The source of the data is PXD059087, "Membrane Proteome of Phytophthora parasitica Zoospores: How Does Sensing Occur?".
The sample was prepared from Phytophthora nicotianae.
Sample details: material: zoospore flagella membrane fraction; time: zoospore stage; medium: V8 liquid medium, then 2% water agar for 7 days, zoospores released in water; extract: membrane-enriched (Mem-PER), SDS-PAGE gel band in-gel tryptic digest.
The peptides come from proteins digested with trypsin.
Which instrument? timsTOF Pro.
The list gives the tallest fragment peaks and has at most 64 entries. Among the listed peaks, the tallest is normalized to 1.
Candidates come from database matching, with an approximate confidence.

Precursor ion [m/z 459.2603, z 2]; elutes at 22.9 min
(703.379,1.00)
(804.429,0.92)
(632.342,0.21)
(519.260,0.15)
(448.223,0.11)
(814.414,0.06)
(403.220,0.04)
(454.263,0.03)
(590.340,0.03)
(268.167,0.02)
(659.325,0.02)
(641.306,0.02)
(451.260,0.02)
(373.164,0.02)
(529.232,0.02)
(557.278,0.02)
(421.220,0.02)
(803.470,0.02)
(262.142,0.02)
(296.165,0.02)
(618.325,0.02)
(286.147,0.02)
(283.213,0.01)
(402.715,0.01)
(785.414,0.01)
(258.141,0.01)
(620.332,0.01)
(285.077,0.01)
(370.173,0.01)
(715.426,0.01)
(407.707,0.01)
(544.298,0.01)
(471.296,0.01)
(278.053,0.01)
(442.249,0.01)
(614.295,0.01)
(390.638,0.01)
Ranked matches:
#1 ITALAWDK: 99%
Formula: C43H68N10O12
Mass error: +4.6 ppm
Bond coverage: 6 of 7
Annotated peaks:
- 262.142: y2
- 448.223: y3
- 519.260: y4
- 632.342: y5
- 703.379: y6
- 804.429: y7
- 402.715: y7++
- 268.167: b3-H2O
- 442.249: internal ALAW